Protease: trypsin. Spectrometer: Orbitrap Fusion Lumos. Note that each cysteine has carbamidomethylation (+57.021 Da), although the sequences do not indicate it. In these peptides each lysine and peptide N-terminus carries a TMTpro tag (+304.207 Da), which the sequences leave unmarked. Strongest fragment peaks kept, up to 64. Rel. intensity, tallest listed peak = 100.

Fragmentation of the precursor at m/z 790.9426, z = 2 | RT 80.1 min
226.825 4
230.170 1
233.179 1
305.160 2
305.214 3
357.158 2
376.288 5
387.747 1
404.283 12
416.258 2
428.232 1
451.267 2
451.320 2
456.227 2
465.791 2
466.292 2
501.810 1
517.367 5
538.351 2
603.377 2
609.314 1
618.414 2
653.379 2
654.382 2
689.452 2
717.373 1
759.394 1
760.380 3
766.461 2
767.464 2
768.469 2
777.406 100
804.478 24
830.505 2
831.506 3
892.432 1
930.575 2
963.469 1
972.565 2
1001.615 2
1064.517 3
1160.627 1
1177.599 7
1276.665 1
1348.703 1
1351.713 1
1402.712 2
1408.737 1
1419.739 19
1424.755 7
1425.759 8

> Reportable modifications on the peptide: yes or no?
The answer is no.

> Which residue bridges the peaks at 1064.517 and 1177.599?
For a gap of 113.082, the match is leucine or isoleucine (L/I), with residue mass 113.084.

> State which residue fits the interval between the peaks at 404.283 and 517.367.
Gap 113.084: leucine or isoleucine (L/I), residue mass 113.084.

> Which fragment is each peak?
{"y7": 777.406, "b5": 804.478, "b1": 404.283, "y11": 1177.599, "b2": 517.367, "a1": 376.288, "y10": 1064.517, "y7-NH3": 760.380, "intact tag": 305.214, "b3": 618.414, "y2-NH3": 305.160, "b7": 972.565, "int PAMG": 357.158, "b4": 689.452, "int PAMGV": 456.227, "y9": 963.469, "b9": 1160.627, "y5": 609.314, "y8": 892.432}

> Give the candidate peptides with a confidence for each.
1. VLTADPAMGVFR (99%)

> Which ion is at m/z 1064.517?
The identity of the m/z 1064.517 peak is y10: the last 10 residues (TADPAMGVFR), charge 1+.

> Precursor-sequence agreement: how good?
m/z calculated: 790.9431. Resulting error: -0.7 ppm.